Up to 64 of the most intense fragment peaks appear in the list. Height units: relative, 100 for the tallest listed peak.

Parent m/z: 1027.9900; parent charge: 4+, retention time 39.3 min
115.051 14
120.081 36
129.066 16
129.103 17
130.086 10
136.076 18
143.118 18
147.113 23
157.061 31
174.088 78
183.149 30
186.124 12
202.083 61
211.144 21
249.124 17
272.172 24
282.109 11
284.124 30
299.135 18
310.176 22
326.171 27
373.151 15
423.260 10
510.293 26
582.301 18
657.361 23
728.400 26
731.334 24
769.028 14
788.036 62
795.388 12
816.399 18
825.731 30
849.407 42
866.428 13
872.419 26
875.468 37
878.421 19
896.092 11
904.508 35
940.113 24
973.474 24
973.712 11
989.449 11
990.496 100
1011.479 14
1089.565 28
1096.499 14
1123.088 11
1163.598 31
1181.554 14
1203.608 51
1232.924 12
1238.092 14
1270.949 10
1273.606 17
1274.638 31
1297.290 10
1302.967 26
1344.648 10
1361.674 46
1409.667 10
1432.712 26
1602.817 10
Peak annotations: y8 = 990.496 | a2 = 174.088 | b2 = 202.083 | y10 = 1203.608 | y12 = 1361.674 | y7 = 875.468 | immonium F = 120.081 | y11 = 1274.638 | int PL-CO = 183.149 | y9 = 1089.565 | int PLD = 326.171 | y6 = 728.400 | y13 = 1432.712 | y4 = 510.293 | y8-NH3 = 973.474 | y5 = 657.361 | y1 = 147.113 | y2 = 310.176 | int PL = 211.144 | b3 = 299.135 | immonium Y = 136.076 | y1-H2O = 129.103 | b3-NH3 = 282.109 | y34+++ = 1270.949 | y15 = 1602.817 | y3 = 423.260 | y12-NH3 = 1344.648 | y1-NH3 = 130.086
Sequence: NSPLDEEN(+0.98)LTQENQDRGTHVDLGLASANVDFAFSLYK
Chance of being right: 25%
Not ruled out: NSPLDEENLTQEN(+0.98)QDRGTHVDLGLASANVDFAFSLYK (prob. 20%); NSPLDEENLTQ(+0.98)ENQDRGTHVDLGLASANVDFAFSLYK (prob. 20%); NSPLDEENLTQENQ(+0.98)DRGTHVDLGLASANVDFAFSLYK (prob. 20%); anything else (prob. 15%)
The doubt is over which residue is modified.
Protein: Alpha-1-antichymotrypsin (SERPINA3, P01011) | Species: Homo sapiens

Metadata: The origin of the sample is Homo sapiens. Fragmentation was carried out by HCD.